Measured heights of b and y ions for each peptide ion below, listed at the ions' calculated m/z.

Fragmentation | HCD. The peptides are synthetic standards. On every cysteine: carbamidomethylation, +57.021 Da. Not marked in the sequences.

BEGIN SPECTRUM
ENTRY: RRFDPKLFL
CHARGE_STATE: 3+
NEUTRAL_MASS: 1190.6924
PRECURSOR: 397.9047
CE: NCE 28
| Peak m/z | Relative intensity | ion |
| :--- | :--- | :--- |
| 132.102 | 12 | y1 |
| 157.108 | 1 | b2(2+) |
| 230.643 | 1 | b3(2+) |
| 279.170 | 10 | y2 |
| 288.156 | 100 | b4(2+) |
| 313.210 | 2 | b2 |
| 336.682 | 1 | b5(2+) |
| 400.730 | 22 | b6(2+) |
| 440.252 | 1 | y7(2+) |
| 457.272 | 14 | b7(2+) |
| 520.349 | 1 | y4 |
| 530.806 | 14 | b8(2+) |
| 575.305 | 21 | b4 |
| 617.402 | 8 | y5 |
| 672.358 | 1 | b5 |
| 800.453 | 1 | b6 |
END SPECTRUM

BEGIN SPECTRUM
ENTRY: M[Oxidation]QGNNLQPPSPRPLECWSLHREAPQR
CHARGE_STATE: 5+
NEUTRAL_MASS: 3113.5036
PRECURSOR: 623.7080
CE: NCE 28
| Peak m/z | Relative intensity | ion |
| :--- | :--- | :--- |
| 175.119 | 2 | y1 |
| 276.101 | 3 | b2 |
| 333.123 | 1 | b3 |
| 427.227 | 1 | y10(3+) |
| 447.166 | 3 | b4 |
| 447.239 | 1 | y7(2+) |
| 471.267 | 1 | y4 |
| 480.570 | 1 | y11(3+) |
| 503.781 | 2 | y8(2+) |
| 547.297 | 6 | y9(2+) |
| 561.209 | 30 | b5 |
| 600.310 | 1 | y5 |
| 640.336 | 4 | y10(2+) |
| 674.293 | 10 | b6 |
| 678.015 | 2 | y16(3+) |
| 707.025 | 2 | y17(3+) |
| 720.352 | 4 | y11(2+) |
| 739.376 | 23 | y18(3+) |
| 771.727 | 100 | y19(3+) |
| 773.893 | 1 | b14(2+) |
| 802.351 | 3 | b7 |
| 814.413 | 9 | y20(3+) |
| 838.415 | 1 | b15(2+) |
END SPECTRUM

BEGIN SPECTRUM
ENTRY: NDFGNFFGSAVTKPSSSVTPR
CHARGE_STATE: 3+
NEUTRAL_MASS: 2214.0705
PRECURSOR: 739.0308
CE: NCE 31
| Peak m/z | Relative intensity | ion |
| :--- | :--- | :--- |
| 175.119 | 2 | y1 |
| 230.077 | 45 | b2 |
| 272.172 | 7 | y2 |
| 373.219 | 4 | y3 |
| 377.146 | 21 | b3 |
| 415.722 | 5 | y8(2+) |
| 434.167 | 5 | b4 |
| 472.288 | 1 | y4 |
| 479.769 | 6 | y9(2+) |
| 530.293 | 4 | y10(2+) |
| 548.210 | 2 | b5 |
| 559.320 | 3 | y5 |
| 579.828 | 4 | y11(2+) |
| 615.346 | 4 | y12(2+) |
| 658.862 | 6 | y13(2+) |
| 687.373 | 35 | y14(2+) |
| 695.278 | 4 | b6 |
| 733.384 | 6 | y7 |
| 760.907 | 36 | y15(2+) |
| 830.437 | 100 | y8 |
| 834.441 | 20 | y16(2+) |
| 891.463 | 9 | y17(2+) |
| 919.973 | 30 | y18(2+) |
| 958.532 | 13 | y9 |
| 993.508 | 14 | y19(2+) |
| 1051.021 | 2 | y20(2+) |
| 1059.579 | 27 | y10 |
| 1158.648 | 10 | y11 |
| 1229.685 | 5 | y12 |
| 1316.717 | 3 | y13 |
| 1373.738 | 8 | y14 |
| 1520.807 | 2 | y15 |
END SPECTRUM

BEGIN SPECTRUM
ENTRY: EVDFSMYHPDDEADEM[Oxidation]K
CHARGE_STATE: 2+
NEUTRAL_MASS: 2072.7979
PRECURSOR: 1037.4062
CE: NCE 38
| Peak m/z | Relative intensity | ion |
| :--- | :--- | :--- |
| 147.113 | 67 | y1 |
| 229.118 | 33 | b2 |
| 294.148 | 100 | y2 |
| 344.145 | 88 | b3 |
| 423.191 | 30 | y3 |
| 491.214 | 43 | b4 |
| 538.218 | 20 | y4 |
| 578.246 | 40 | b5 |
| 601.735 | 6 | y10(2+) |
| 609.255 | 23 | y5 |
| 709.286 | 30 | b6 |
| 738.297 | 17 | y6 |
| 853.324 | 20 | y7 |
| 872.349 | 27 | b7 |
| 968.351 | 9 | y8 |
| 1009.408 | 44 | b8 |
| 1065.404 | 92 | y9 |
| 1202.463 | 9 | y10 |
| 1651.622 | 8 | b14 |
END SPECTRUM

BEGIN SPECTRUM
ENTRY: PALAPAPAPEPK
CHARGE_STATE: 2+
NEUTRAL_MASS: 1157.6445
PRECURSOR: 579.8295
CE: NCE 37
| Peak m/z | Relative intensity | ion |
| :--- | :--- | :--- |
| 147.113 | 29 | y1 |
| 169.097 | 100 | b2 |
| 244.166 | 41 | y2 |
| 282.181 | 76 | b3 |
| 353.218 | 14 | b4 |
| 470.261 | 47 | y4 |
| 541.298 | 4 | y5 |
| 638.351 | 50 | y6 |
| 709.388 | 11 | y7 |
| 806.441 | 52 | y8 |
| 877.478 | 15 | y9 |
| 990.562 | 6 | y10 |
END SPECTRUM

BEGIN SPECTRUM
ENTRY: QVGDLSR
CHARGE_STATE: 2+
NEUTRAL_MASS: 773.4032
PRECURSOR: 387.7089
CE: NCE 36
| Peak m/z | Relative intensity | ion |
| :--- | :--- | :--- |
| 175.119 | 92 | y1 |
| 262.151 | 100 | y2 |
| 285.156 | 16 | b3 |
| 375.235 | 65 | y3 |
| 513.267 | 5 | b5 |
END SPECTRUM

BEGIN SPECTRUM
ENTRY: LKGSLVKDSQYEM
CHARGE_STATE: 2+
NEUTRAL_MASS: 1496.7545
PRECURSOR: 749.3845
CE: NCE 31
| Peak m/z | Relative intensity | ion |
| :--- | :--- | :--- |
| 150.058 | 25 | y1 |
| 242.186 | 64 | b2 |
| 279.101 | 18 | y2 |
| 299.208 | 9 | b3 |
| 386.240 | 14 | b4 |
| 442.164 | 17 | y3 |
| 499.324 | 24 | b5 |
| 528.806 | 13 | b10(2+) |
| 598.392 | 57 | b6 |
| 610.338 | 36 | b11(2+) |
| 674.859 | 86 | b12(2+) |
| 692.842 | 48 | y12(2+) |
| 726.487 | 10 | b7 |
| 841.514 | 13 | b8 |
| 900.377 | 52 | y7 |
| 928.546 | 11 | b9 |
| 999.445 | 32 | y8 |
| 1056.605 | 46 | b10 |
| 1112.529 | 18 | y9 |
| 1199.561 | 13 | y10 |
| 1219.668 | 47 | b11 |
| 1256.583 | 100 | y11 |
| 1348.711 | 11 | b12 |
END SPECTRUM

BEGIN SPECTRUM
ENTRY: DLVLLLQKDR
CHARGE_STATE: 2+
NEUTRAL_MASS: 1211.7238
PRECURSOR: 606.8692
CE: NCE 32
| Peak m/z | Relative intensity | ion |
| :--- | :--- | :--- |
| 175.119 | 40 | y1 |
| 229.118 | 100 | b2 |
| 290.146 | 11 | y2 |
| 328.187 | 80 | b3 |
| 441.271 | 28 | b4 |
| 443.279 | 24 | y7(2+) |
| 492.814 | 28 | y8(2+) |
| 546.299 | 25 | y4 |
| 659.383 | 60 | y5 |
| 772.468 | 67 | y6 |
| 885.552 | 76 | y7 |
| 984.620 | 17 | y8 |
END SPECTRUM

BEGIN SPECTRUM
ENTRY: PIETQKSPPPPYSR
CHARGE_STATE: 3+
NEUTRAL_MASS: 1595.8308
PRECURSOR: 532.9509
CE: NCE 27
| Peak m/z | Relative intensity | ion |
| :--- | :--- | :--- |
| 175.119 | 1 | y1 |
| 211.144 | 16 | b2 |
| 310.164 | 10 | y5(2+) |
| 340.187 | 10 | b3 |
| 349.198 | 1 | b6(2+) |
| 358.690 | 22 | y6(2+) |
| 392.714 | 14 | b7(2+) |
| 407.216 | 100 | y7(2+) |
| 425.214 | 1 | y3 |
| 441.234 | 27 | b4 |
| 441.240 | 27 | b8(2+) |
| 450.732 | 6 | y8(2+) |
| 489.766 | 13 | b9(2+) |
| 514.780 | 2 | y9(2+) |
| 522.267 | 25 | y4 |
| 538.293 | 6 | b10(2+) |
| 569.293 | 12 | b5 |
| 578.809 | 2 | y10(2+) |
| 619.320 | 54 | y5 |
| 629.333 | 7 | y11(2+) |
| 693.854 | 32 | y12(2+) |
| 697.388 | 13 | b6 |
| 716.373 | 50 | y6 |
| 750.396 | 14 | y13(2+) |
| 784.420 | 23 | b7 |
| 813.425 | 51 | y7 |
| 881.473 | 3 | b8 |
| 900.457 | 14 | y8 |
| 1028.552 | 1 | y9 |
END SPECTRUM

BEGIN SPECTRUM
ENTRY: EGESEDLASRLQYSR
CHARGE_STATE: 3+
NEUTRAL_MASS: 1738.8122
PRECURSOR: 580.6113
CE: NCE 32
| Peak m/z | Relative intensity | ion |
| :--- | :--- | :--- |
| 175.119 | 4 | y1 |
| 187.071 | 6 | b2 |
| 262.151 | 1 | y2 |
| 316.114 | 2 | b3 |
| 411.733 | 4 | y6(2+) |
| 425.214 | 4 | y3 |
| 455.249 | 25 | y7(2+) |
| 490.767 | 54 | y8(2+) |
| 547.309 | 56 | y9(2+) |
| 553.273 | 4 | y4 |
| 604.823 | 100 | y10(2+) |
| 666.357 | 5 | y5 |
| 669.344 | 43 | y11(2+) |
| 712.860 | 77 | y12(2+) |
| 777.381 | 19 | y13(2+) |
| 805.892 | 19 | y14(2+) |
END SPECTRUM

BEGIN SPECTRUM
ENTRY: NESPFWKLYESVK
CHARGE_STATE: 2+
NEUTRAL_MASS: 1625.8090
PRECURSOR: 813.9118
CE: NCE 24
| Peak m/z | Relative intensity | ion |
| :--- | :--- | :--- |
| 147.113 | 11 | y1 |
| 244.093 | 35 | b2 |
| 246.181 | 3 | y2 |
| 331.125 | 17 | b3 |
| 333.213 | 12 | y3 |
| 428.178 | 3 | b4 |
| 462.256 | 5 | y4 |
| 575.246 | 1 | b5 |
| 625.319 | 9 | y5 |
| 648.853 | 54 | y10(2+) |
| 691.325 | 2 | b11(2+) |
| 692.369 | 100 | y11(2+) |
| 738.403 | 12 | y6 |
| 756.890 | 10 | y12(2+) |
| 761.325 | 8 | b6 |
| 866.498 | 15 | y7 |
| 1002.504 | 5 | b8 |
| 1052.578 | 8 | y8 |
| 1165.568 | 2 | b9 |
| 1199.646 | 4 | y9 |
| 1294.610 | 6 | b10 |
| 1296.699 | 32 | y10 |
| 1383.731 | 11 | y11 |
| 1480.711 | 2 | b12 |
END SPECTRUM

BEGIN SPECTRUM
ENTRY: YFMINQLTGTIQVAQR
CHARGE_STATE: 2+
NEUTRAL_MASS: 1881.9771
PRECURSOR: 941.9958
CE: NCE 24
| Peak m/z | Relative intensity | ion |
| :--- | :--- | :--- |
| 175.119 | 8 | y1 |
| 303.178 | 12 | y2 |
| 311.139 | 33 | b2 |
| 374.215 | 41 | y3 |
| 442.180 | 43 | b3 |
| 473.283 | 19 | y4 |
| 555.264 | 14 | b4 |
| 601.342 | 35 | y5 |
| 664.868 | 3 | y12(2+) |
| 669.307 | 11 | b5 |
| 714.426 | 17 | y6 |
| 721.410 | 7 | y13(2+) |
| 786.930 | 14 | y14(2+) |
| 797.365 | 19 | b6 |
| 815.473 | 15 | y7 |
| 872.495 | 67 | y8 |
| 910.449 | 26 | b7 |
| 973.543 | 100 | y9 |
| 1011.497 | 9 | b8 |
| 1086.627 | 57 | y10 |
| 1169.566 | 6 | b10 |
| 1214.685 | 25 | y11 |
| 1282.650 | 2 | b11 |
| 1328.728 | 50 | y12 |
| 1441.812 | 10 | y13 |
| 1509.777 | 5 | b13 |
| 1572.853 | 3 | y14 |
END SPECTRUM

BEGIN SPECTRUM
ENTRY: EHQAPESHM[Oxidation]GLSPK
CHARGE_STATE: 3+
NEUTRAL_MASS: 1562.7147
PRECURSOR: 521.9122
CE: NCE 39
| Peak m/z | Relative intensity | ion |
| :--- | :--- | :--- |
| 147.113 | 23 | y1 |
| 244.166 | 91 | y2 |
| 267.109 | 100 | b2 |
| 331.198 | 26 | y3 |
| 393.202 | 9 | y7(2+) |
| 395.167 | 37 | b3 |
| 436.718 | 16 | y8(2+) |
| 458.699 | 8 | b8(2+) |
| 466.204 | 16 | b4 |
| 501.303 | 27 | y5 |
| 549.766 | 25 | y10(2+) |
| 560.727 | 5 | b10(2+) |
| 585.285 | 8 | y11(2+) |
| 648.339 | 19 | y6 |
| 692.300 | 7 | b6 |
| 872.429 | 8 | y8 |
| 1001.472 | 6 | y9 |
| 1098.525 | 11 | y10 |
END SPECTRUM